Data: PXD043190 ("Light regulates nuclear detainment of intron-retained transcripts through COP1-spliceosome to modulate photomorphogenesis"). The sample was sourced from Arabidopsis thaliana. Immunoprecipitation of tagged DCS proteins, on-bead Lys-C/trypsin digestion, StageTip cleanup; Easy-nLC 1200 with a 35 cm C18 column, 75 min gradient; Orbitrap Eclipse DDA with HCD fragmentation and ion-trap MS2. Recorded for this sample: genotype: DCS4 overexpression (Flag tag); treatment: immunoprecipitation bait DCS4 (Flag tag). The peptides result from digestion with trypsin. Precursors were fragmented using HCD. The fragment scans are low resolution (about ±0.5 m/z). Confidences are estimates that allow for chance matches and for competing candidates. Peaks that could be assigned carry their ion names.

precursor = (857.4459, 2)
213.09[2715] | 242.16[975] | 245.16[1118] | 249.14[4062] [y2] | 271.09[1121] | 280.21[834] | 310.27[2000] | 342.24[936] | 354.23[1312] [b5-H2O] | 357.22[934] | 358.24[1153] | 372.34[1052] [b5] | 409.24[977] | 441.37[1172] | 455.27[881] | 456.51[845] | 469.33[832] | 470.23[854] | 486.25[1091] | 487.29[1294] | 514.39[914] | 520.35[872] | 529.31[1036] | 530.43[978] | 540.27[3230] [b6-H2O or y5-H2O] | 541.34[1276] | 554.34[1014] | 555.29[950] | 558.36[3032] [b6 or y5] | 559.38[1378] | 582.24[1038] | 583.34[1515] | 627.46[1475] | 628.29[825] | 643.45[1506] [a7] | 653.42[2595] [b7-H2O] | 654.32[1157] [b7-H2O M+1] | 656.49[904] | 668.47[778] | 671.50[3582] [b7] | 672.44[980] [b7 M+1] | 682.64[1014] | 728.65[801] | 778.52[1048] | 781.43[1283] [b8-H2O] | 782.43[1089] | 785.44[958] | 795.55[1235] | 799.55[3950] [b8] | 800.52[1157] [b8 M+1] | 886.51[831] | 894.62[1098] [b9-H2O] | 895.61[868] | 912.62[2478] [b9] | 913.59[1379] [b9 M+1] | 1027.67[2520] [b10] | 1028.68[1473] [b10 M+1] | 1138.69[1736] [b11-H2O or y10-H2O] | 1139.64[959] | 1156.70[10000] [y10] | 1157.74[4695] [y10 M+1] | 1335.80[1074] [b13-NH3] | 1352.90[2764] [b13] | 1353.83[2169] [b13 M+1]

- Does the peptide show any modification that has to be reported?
  Modifications to report: none.

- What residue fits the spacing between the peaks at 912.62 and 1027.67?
  Here the gap is 115.05, a match for aspartate (D) with its residue mass of 115.03.

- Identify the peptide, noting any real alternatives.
  AAGATWIQLDEPVLVM (99%)

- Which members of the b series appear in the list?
  b5, b7, b8, b9, b10 and b13.

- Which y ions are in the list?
  y2 and y10.